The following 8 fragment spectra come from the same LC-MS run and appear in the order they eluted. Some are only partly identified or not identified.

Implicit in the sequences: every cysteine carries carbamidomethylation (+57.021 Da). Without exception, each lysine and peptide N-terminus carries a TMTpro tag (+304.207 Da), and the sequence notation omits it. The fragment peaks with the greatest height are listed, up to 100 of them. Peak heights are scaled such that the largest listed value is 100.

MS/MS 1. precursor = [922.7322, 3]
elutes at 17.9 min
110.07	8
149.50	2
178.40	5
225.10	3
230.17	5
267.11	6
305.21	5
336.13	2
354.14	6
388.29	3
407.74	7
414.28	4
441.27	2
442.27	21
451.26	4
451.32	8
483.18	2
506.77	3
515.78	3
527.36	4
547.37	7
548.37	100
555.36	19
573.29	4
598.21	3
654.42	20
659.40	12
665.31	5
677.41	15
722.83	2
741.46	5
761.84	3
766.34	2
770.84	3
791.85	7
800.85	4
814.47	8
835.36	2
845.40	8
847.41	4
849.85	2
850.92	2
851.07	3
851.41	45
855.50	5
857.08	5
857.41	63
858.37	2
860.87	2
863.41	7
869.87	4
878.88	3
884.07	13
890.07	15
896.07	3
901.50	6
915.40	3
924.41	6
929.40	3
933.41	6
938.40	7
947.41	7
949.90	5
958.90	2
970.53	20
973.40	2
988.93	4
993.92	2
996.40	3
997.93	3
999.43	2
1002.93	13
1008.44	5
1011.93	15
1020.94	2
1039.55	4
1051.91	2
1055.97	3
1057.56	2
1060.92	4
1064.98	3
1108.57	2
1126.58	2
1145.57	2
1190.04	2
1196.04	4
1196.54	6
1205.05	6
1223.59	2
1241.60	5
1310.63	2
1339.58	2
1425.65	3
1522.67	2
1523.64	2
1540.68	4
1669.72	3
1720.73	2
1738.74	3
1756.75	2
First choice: HIVSNDSS(+79.97)DS(+79.97)DDESHEPK (50%); else HIVSNDS(+79.97)SDS(+79.97)DDESHEPK (45%)
The fragments leave the site open.
Assignments (first sequence):
451.32: y1
548.37: y2
677.41: y3
814.47: y4
407.74: y4 2+
901.50: y5
451.26: y5 2+
515.78: y6 2+
1145.57: y7
573.29: y7 2+
442.27: b1
555.36: b2
654.42: b3
741.46: b4
855.50: b5
970.53: b6
1057.56: b7
1339.58: b9
659.40: y3-H2O
506.77: y6-H2O 2+
665.31: y9-H3PO4 2+
722.83: y10-H3PO4 2+
849.85: y12-H3PO4 2+
1039.55: b7-H2O
1126.58: b8-H3PO4
1241.60: b9-H3PO4
1523.64: b11-H3PO4
996.40: b15-H3PO4 2+
1060.92: b16-H3PO4 2+
414.28: a1
527.36: a2
890.07: prec-H3PO4 3+
225.10: SH internal
267.11: HE internal
336.13: ESH-H2O internal
354.14: ESH internal
483.18: ESHE internal
110.07: Imm-H
305.21: intact tag

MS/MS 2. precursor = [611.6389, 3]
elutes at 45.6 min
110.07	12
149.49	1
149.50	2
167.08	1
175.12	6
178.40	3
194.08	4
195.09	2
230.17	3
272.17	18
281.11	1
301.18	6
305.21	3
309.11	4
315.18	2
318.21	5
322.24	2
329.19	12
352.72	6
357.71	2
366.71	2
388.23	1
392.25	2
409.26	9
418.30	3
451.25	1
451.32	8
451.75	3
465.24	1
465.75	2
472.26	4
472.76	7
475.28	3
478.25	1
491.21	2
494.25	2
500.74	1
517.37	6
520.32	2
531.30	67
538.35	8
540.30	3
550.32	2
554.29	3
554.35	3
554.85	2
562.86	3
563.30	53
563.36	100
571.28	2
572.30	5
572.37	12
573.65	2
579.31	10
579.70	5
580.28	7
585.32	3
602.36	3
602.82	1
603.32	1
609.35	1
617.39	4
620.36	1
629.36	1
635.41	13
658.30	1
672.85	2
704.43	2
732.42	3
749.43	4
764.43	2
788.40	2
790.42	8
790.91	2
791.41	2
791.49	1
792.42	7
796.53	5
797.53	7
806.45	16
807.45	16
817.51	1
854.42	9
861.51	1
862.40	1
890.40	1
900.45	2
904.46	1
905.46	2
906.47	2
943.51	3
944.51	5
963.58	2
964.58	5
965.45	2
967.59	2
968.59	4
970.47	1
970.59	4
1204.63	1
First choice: SAS(+79.97)PYHGFTIVNR (85%)
Elemental formula: C73[13C]7H123N20[15N]2O25P
Precursor mass error: +0.3 ppm
Intensity explained: 14%
Backbone bonds with an ion: 7 of 12
Assignments:
175.12: y1
388.23: y3
602.36: y5
749.43: y6
806.45: y7
943.51: y8
472.26: y8 2+
392.25: b1
890.40: b5
629.36: b4-H3PO4
792.42: b5-H3PO4
465.24: b6-H3PO4 2+
862.40: a5
110.07: Imm-H
305.21: intact tag
807.45: y7 isotope

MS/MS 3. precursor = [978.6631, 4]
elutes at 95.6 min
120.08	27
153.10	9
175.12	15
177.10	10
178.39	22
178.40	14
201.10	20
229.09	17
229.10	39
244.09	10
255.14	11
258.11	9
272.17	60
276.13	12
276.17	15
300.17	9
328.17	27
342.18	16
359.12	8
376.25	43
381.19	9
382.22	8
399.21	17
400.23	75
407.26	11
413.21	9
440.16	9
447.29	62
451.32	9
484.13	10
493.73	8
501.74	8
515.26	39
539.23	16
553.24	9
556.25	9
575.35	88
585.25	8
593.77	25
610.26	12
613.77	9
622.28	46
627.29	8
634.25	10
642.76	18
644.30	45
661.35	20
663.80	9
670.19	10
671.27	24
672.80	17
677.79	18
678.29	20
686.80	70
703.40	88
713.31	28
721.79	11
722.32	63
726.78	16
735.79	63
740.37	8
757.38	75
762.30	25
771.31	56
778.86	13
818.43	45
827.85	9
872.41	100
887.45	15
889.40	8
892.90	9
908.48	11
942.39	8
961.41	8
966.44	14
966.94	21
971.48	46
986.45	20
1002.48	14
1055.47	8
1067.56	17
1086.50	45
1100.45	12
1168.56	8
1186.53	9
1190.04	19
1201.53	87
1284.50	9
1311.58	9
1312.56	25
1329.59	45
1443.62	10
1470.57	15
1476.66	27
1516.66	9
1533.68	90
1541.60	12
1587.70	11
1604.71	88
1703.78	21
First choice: AAQQDS(+79.97)DS(+79.97)DGEALGGNPMVAGFQDDVDLEDQPR (99%)
Elemental formula: C148[13C]7H242N42[15N]2O68P2S
Precursor mass error: +0.8 ppm
Intensity explained: 63%
Backbone bonds with an ion: 22 of 32
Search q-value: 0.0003
Assignments:
175.12: y1
272.17: y2
400.23: y3
515.26: y4
644.30: y5
757.38: y6
872.41: y7
971.48: y8
1086.50: y9
1201.53: y10
1329.59: y11
1476.66: y12
1533.68: y13
1604.71: y14
1703.78: y15
966.44: y17 2+
376.25: b1
447.29: b2
575.35: b3
703.40: b4
818.43: b5
1100.45: b7
255.14: y2-NH3
382.22: y3-H2O
1311.58: y11-H2O
1312.56: y11-NH3
1516.66: y13-NH3
1587.70: y14-NH3
887.45: b6-H3PO4
1002.48: b7-H3PO4
1284.50: b9-H3PO4
1470.57: b11-H3PO4
1541.60: b12-H3PO4
201.10: PM-CO internal
229.09: GGN internal
229.10: PM internal
244.09: QD internal
258.11: GEA internal
276.13: FQ internal
328.17: PMV internal
342.18: LGGN internal
359.12: QDD internal
399.21: PMVA internal
120.08: Imm-F
966.94: y17 2+ isotope

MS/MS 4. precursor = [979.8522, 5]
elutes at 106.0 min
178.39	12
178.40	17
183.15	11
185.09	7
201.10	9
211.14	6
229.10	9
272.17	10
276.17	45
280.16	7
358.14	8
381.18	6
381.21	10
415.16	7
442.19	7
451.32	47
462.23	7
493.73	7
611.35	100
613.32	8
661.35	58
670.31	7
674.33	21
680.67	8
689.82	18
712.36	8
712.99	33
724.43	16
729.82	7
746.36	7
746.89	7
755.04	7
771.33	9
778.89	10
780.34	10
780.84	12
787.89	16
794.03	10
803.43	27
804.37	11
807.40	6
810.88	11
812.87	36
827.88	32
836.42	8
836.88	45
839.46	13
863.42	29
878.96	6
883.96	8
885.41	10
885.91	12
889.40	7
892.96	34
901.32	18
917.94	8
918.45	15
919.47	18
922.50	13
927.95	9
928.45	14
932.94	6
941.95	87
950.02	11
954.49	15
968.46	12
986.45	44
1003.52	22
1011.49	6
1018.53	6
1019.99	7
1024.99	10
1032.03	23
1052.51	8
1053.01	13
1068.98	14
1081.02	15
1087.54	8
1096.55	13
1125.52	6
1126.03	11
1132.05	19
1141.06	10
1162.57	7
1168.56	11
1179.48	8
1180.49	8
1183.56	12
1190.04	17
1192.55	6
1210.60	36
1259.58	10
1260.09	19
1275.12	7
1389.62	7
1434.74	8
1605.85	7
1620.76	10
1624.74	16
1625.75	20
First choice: CELSS(+79.97)PREDTIPIPSLTSCTETSDPLPTNENDDDICK (60%); else CELS(+79.97)SPREDTIPIPSLTSCTETSDPLPTNENDDDICK (30%)
The fragments leave the site open.
Assignments (first sequence):
451.32: y1
611.35: y2
724.43: y3
839.46: y4
954.49: y5
1183.56: y7
1624.74: y11
812.87: y11 2+
917.94: y13 2+
729.82: b9 2+
780.34: b10 2+
836.88: b11 2+
885.41: b12 2+
941.95: b13 2+
1141.06: b17 2+
804.37: y11-NH3 2+
863.42: b5-H3PO4
771.33: b10-H2O 2+
787.89: b11-H3PO4 2+
827.88: b11-H2O 2+
836.42: b12-H3PO4 2+
892.96: b13-H3PO4 2+
932.94: b13-H2O 2+
1024.99: b15-H2O 2+
1132.05: b17-H2O 2+
442.19: PTNE internal
712.36: PREDTI internal
780.84: b10 2+ isotope
885.91: b12 2+ isotope
918.45: y13 2+ isotope
1625.75: y11 isotope

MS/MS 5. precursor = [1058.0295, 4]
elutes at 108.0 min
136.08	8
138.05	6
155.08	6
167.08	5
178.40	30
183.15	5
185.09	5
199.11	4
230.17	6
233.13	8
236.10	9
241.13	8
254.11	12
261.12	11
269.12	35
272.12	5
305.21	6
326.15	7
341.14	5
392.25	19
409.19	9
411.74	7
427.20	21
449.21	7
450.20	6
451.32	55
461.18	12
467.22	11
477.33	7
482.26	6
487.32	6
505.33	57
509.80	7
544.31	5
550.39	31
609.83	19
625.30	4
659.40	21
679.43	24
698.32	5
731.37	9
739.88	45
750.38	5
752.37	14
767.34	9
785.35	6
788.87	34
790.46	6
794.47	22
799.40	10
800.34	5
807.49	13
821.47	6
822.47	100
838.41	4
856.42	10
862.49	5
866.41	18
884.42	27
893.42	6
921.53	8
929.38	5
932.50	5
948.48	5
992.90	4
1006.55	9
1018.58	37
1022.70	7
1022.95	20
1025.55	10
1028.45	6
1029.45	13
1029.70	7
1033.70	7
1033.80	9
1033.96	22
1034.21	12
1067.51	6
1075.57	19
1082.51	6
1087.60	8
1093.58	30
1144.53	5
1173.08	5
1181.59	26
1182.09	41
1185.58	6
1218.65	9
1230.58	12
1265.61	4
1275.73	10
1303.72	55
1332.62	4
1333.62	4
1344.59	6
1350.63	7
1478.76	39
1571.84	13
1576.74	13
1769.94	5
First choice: SIPGYPSSPLPGNPTPPMTPSSSVPYMS(+79.97)PNQEVK (99%)
Elemental formula: C173[13C]14H293N40[15N]4O60PS2
Precursor mass error: +3.1 ppm
Intensity explained: 70%
Backbone bonds with an ion: 18 of 33
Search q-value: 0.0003
Assignments:
451.32: y1
550.39: y2
679.43: y3
807.49: y4
921.53: y5
1018.58: y6
509.80: y6 2+
1185.58: y7
1576.74: y10
788.87: y10 2+
838.41: y11 2+
1230.58: y19 2+
392.25: b1
505.33: b2
659.40: b4
822.47: b5
1006.55: b7
1093.58: b8
1303.72: b10
1571.84: b13
1769.94: b15
790.46: y4-NH3
1087.60: y7-H3PO4
544.31: y7-H3PO4 2+
1218.65: y8-H3PO4
609.83: y8-H3PO4 2+
1478.76: y10-H3PO4
739.88: y10-H3PO4 2+
1181.59: y19-H3PO4 2+
487.32: b2-H2O
1075.57: b8-H2O
477.33: a2
794.47: a5
1275.73: a10
155.08: PG internal
167.08: PS-H2O internal
185.09: PS internal
199.11: PT internal
233.13: YP-CO internal
254.11: PSS-H2O internal
261.12: YP internal
269.12: PGN internal
272.12: PSS internal
326.15: PPM internal
427.20: TPPM internal
467.22: PGNPT internal
482.26: PSSPL internal
625.30: PTPPMT internal
136.08: Imm-Y
305.21: intact tag
1182.09: y19-H3PO4 2+ isotope

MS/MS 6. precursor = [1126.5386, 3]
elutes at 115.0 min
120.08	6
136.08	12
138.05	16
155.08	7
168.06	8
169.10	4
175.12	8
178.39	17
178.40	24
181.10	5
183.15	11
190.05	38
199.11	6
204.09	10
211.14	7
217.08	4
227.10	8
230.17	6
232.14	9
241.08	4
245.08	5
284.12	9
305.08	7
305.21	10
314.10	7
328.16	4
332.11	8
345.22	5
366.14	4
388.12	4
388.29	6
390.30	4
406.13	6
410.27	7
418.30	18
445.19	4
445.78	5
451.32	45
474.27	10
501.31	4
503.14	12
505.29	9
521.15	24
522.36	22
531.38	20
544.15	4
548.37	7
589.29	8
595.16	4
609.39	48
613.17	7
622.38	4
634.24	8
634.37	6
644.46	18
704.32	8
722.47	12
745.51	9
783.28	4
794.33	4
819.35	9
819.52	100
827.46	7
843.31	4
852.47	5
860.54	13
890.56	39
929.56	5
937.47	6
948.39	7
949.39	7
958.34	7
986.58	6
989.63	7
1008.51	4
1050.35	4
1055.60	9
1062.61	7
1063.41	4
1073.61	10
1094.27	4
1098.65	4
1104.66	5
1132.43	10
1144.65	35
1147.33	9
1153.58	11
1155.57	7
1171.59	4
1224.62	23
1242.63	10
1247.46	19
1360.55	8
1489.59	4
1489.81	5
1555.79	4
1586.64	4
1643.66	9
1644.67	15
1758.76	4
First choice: LILTDS(+79.97)GSAPTFCS(+79.97)DDEDVAPLSAK (75%); else LILTDS(+79.97)GSAPT(+79.97)FCSDDEDVAPLSAK (15%)
The fragments leave the site open.
Assignments (first sequence):
451.32: y1
522.36: y2
609.39: y3
722.47: y4
819.52: y5
410.27: y5 2+
890.56: y6
445.78: y6 2+
989.63: y7
1104.66: y8
418.30: b1
531.38: b2
644.46: b3
745.51: b4
860.54: b5
1171.59: b8
1242.63: b9
929.56: b6-H3PO4
986.58: b7-H3PO4
1073.61: b8-H3PO4
1153.58: b8-H2O
1144.65: b9-H3PO4
1224.62: b9-H2O
1489.81: b12-H3PO4
390.30: a1
169.10: AP internal
181.10: PT-H2O internal
183.15: PL-CO internal
199.11: PT internal
211.14: PL internal
217.08: TD internal
245.08: DE internal
120.08: Imm-F
305.21: intact tag

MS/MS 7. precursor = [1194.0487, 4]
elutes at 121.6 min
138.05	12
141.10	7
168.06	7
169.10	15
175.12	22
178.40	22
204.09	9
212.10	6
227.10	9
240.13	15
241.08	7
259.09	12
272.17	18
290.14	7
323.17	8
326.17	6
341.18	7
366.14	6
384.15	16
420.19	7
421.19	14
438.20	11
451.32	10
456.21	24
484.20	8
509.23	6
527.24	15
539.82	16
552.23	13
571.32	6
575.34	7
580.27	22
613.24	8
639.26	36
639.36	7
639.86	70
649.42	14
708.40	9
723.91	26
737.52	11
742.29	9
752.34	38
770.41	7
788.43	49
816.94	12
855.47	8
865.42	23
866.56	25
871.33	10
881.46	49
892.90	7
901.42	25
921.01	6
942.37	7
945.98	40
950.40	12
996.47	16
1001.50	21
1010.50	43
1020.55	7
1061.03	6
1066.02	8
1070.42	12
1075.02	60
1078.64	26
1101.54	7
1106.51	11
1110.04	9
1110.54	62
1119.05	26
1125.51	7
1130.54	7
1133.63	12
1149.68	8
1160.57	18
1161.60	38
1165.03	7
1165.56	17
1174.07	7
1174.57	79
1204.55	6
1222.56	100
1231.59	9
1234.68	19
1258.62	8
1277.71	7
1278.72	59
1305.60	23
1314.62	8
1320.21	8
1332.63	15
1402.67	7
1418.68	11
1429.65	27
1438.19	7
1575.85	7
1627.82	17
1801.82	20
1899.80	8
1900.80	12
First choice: KEPDAEPAEGEEEEAQPAATDAPNGDLT(+79.97)PEMILSMMDR (99%)
Elemental formula: C184[13C]14H317N46[15N]4O77PS3
Precursor mass error: -0.4 ppm
Intensity explained: 71%
Backbone bonds with an ion: 26 of 37
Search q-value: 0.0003
Assignments:
175.12: y1
290.14: y2
421.19: y3
552.23: y4
639.26: y5
752.34: y6
865.42: y7
996.47: y8
1125.51: y9
1222.56: y10
1899.80: y16
950.40: y16 2+
737.52: b1
866.56: b2
1078.64: b4
539.82: b4 2+
1149.68: b5
575.34: b5 2+
1278.72: b6
639.86: b6 2+
723.91: b8 2+
1575.85: b9
788.43: b9 2+
816.94: b10 2+
881.46: b11 2+
945.98: b12 2+
1010.50: b13 2+
1075.02: b14 2+
1110.54: b15 2+
1174.57: b16 2+
1258.62: b18 2+
1204.55: y10-H2O
1305.60: y11-H3PO4
1418.68: y12-H3PO4
1801.82: y16-H3PO4
901.42: y16-H3PO4 2+
1001.50: b13-H2O 2+
1066.02: b14-H2O 2+
1101.54: b15-H2O 2+
1165.56: b16-H2O 2+
141.10: PA-CO internal
169.10: PA internal
212.10: PN internal
227.10: EP internal
240.13: PAA internal
241.08: EE-H2O internal
259.09: EE internal
341.18: PAAT internal
384.15: PNGD internal
456.21: PAATD internal
484.20: PAEGE internal
527.24: PAATDA internal
613.24: PAEGEE internal
1900.80: y16 isotope

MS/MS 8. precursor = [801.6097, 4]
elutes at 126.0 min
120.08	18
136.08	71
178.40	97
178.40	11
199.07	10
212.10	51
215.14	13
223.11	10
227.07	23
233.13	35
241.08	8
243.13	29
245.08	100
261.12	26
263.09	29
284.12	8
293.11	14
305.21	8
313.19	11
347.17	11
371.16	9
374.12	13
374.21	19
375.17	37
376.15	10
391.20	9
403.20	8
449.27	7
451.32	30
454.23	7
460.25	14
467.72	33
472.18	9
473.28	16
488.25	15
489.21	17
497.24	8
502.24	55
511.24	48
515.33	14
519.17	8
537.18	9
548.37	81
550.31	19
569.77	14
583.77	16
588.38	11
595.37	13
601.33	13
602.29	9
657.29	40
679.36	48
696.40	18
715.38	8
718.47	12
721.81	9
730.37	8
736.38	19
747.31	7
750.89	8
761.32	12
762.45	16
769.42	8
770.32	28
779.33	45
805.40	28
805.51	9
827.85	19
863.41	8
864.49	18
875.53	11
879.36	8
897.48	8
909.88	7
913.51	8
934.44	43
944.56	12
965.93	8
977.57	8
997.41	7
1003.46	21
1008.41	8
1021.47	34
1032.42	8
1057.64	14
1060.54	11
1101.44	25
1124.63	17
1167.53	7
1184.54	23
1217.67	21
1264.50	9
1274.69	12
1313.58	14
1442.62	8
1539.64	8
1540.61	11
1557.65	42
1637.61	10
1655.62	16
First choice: GSTEGS(+79.97)ESYEEDPYLVVNPNYLLED (99%)
Elemental formula: C131[13C]7H205N28[15N]2O55P
Precursor mass error: +0.5 ppm
Intensity explained: 39%
Backbone bonds with an ion: 9 of 24
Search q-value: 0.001
Assignments:
263.09: y2
863.41: y7
449.27: b2
550.31: b3
679.36: b4
736.38: b5
1032.42: b7
1540.61: b11
1655.62: b12
245.08: y2-H2O
805.40: b6-H3PO4
934.44: b7-H3PO4
1021.47: b8-H3PO4
1101.44: b8-H2O
1184.54: b9-H3PO4
1264.50: b9-H2O
1313.58: b10-H3PO4
1442.62: b11-H3PO4
1557.65: b12-H3PO4
1637.61: b12-H2O
313.19: VVN internal
374.12: EED internal
374.21: PYL internal
375.17: PNY internal
376.15: DPY internal
391.20: NYL internal
473.28: PYLV internal
488.25: PNYL internal
489.21: NPNY internal
537.18: YEED internal
601.33: PNYLL internal
730.37: PNYLLE internal
136.08: Imm-Y
305.21: intact tag

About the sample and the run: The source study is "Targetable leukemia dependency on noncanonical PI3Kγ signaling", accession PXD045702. This one is from Homo sapiens. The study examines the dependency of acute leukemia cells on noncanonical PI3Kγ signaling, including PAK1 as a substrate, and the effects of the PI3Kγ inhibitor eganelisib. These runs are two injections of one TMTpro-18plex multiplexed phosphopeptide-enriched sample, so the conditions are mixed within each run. enzyme=trypsin. Setup: Orbitrap Fusion Lumos, HCD.